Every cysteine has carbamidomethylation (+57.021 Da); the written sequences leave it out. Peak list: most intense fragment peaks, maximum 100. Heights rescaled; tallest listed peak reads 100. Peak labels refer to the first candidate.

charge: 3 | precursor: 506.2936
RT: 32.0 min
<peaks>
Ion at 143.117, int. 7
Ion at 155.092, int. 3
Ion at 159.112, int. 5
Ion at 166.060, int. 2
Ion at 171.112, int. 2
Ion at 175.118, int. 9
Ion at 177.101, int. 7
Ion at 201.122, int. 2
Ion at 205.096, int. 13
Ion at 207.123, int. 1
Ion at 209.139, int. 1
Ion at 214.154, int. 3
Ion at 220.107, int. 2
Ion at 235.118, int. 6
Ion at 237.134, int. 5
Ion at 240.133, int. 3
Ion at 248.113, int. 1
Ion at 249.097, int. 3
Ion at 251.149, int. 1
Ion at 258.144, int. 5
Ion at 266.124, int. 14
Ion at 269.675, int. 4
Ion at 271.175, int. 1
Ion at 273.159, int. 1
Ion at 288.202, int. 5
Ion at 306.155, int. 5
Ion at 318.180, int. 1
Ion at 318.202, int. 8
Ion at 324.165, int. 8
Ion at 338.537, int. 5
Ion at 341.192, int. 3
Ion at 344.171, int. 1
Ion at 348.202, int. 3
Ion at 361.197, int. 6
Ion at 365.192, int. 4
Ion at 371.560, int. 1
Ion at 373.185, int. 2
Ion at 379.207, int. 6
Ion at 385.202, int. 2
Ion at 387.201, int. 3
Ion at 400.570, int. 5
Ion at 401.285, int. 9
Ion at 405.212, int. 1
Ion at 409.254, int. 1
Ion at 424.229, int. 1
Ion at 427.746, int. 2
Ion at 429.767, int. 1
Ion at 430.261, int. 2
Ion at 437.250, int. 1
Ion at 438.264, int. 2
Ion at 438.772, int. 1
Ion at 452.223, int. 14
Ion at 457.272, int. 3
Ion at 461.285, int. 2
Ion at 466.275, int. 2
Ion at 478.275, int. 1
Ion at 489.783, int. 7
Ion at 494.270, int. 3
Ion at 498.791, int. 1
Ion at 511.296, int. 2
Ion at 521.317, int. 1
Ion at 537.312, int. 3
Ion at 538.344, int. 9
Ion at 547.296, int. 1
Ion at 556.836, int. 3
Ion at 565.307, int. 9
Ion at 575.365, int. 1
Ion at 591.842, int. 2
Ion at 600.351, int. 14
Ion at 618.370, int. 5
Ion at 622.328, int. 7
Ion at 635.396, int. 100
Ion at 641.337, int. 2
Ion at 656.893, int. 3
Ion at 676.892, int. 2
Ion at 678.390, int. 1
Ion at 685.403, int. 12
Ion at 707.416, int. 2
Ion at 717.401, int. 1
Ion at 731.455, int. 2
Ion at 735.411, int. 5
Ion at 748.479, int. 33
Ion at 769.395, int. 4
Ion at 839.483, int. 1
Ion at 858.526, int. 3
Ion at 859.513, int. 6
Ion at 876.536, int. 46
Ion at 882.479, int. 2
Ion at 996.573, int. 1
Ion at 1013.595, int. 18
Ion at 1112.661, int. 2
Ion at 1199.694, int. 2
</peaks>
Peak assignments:
y1 +R 175.12
y2 +L 288.20
y3 +I 401.29
y4 +H 538.34
y4++ 269.68
y5 +P 635.40
y5++ 318.20
y6 +I 748.48
y7 +Q 876.54
y7++ 438.77
y8 +H 1013.60
y9 +V 1112.66
y9++ 556.84
y10 +S 1199.69
y10++ 600.35
y10+++ 400.57
y11++ +I 656.89
y11+++ 438.26
y12++ +G 685.40
y12+++ 457.27
b2 +FG 205.10
b3 +I 318.18
b4 +S 405.21
b6 +VH 641.34
b7 +Q 769.40
b7++ 385.20
b8 +I 882.48
y2-NH3 271.18
y4-NH3 521.32
y5-NH3 618.37
y6-NH3 731.46
y7-NH3 859.51
y7-NH3++ 430.26
y8-NH3 996.57
y8-NH3++ 498.79
y10-NH3++ 591.84
y12-NH3++ 676.89
b4-H2O 387.20
a2 177.10
int(GI-CO) 143.12
int(GI) 171.11
int(IS) 201.12
int(PH-CO) 207.12
int(VH-CO) 209.14
int(PH) 235.12
int(VH) 237.13
int(GIS-H2O) 240.13
int(HI) 251.15
int(GIS) 258.14
int(HQ) 266.12
int(SVH-H2O) 306.16
int(SVH) 324.17
int(IPH) 348.20
int(VHQ) 365.19
int(HQI) 379.21
int(ISVH) 437.25
int(SVHQ) 452.22
int(IPHI) 461.29
int(VHQI) 478.28
Best hit: FGISVHQIPHILR (confident)
Mods: none
Calculated monoisotopic mass: 1515.8674 Da
Share of listed intensity explained: 83%
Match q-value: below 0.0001
From protein: Diaminopimelate decarboxylase (lysA, A5FHY9)
Location: 155-167
Organism: Flavobacterium johnsoniae
Neutral mass: 1515.859 Da
Residues the ladder does not order: none

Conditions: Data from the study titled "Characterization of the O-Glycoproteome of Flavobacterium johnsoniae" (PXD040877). This sample is of Flavobacterium johnsoniae UW101 origin. Experimental condition: strain: UW101; material: soluble fraction; extract: SDS-PAGE gel bands, trypsin digest. Cleavage enzyme: trypsin. The mass spectrometer was Orbitrap Fusion Lumos.